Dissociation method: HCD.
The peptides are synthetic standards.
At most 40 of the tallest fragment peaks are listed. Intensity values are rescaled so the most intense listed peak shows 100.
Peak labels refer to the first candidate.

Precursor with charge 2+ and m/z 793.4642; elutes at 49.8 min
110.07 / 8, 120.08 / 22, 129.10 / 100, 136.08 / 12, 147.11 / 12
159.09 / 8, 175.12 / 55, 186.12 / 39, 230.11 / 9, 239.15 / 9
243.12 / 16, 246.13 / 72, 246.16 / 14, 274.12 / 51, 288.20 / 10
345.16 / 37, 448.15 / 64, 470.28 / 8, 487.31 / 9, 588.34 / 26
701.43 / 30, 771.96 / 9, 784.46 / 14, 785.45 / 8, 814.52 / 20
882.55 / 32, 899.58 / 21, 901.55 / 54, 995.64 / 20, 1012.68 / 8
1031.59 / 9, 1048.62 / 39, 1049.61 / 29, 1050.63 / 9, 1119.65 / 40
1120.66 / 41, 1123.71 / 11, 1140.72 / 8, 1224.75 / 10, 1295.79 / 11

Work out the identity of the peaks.
175.12 (y1), 230.11 (internal GAT), 246.13 (a2), 274.12 (b2), 288.20 (y2), 345.16 (b3), 784.46 (p-H2O++), 882.55 (y8-NH3), 899.58 (y8), 995.64 (y9-NH3), 1123.71 (y10-NH3), 1140.72 (y10), 1224.75 (y11-NH3), 1295.79 (y12-NH3)

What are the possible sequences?
#1 C[Carbamidomethyl]LATQLGATLLRLR [high]

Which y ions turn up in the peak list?
y1, y2, y8 and y10.

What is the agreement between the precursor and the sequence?
We calculate m/z 793.4640, so the error is +0.3 ppm.